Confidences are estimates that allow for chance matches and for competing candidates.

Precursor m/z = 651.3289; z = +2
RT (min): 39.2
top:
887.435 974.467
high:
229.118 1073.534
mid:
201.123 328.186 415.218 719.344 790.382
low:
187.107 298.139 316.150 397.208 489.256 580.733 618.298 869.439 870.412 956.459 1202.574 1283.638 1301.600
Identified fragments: y3 +RQW (489.256) | y4 +E (618.298) | y5 +T (719.344) | y6 +A (790.382) | y7 +P (887.435) | y8 +S (974.467) | y9 +V (1073.534) | y10 +E (1202.574) | b2 +VE (229.118) | b3 +V (328.186) | b4 +S (415.218) | y7-NH3 (870.412) | y8-H2O (956.459) | b4-H2O (397.208) | a2 (201.123) | internal VS (187.107) | internal EVS-H2O (298.139) | internal EVS (316.150)
What it could be: {"VEVSPATERQW": "99%"}
Modifications: none
Elemental formula: C57H88N16O19
Calculated monoisotopic mass: 1300.6412 Da
Error: +1.6 ppm
Explained intensity: 97%
Bond coverage: 8 of 10
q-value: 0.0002
Residues whose order the peaks leave open: R9-W11

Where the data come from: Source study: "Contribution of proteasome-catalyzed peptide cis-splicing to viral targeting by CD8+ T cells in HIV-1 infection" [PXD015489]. The sample was obtained from Homo sapiens. Digestion enzyme: none used. The peptides were measured on Orbitrap Fusion Lumos.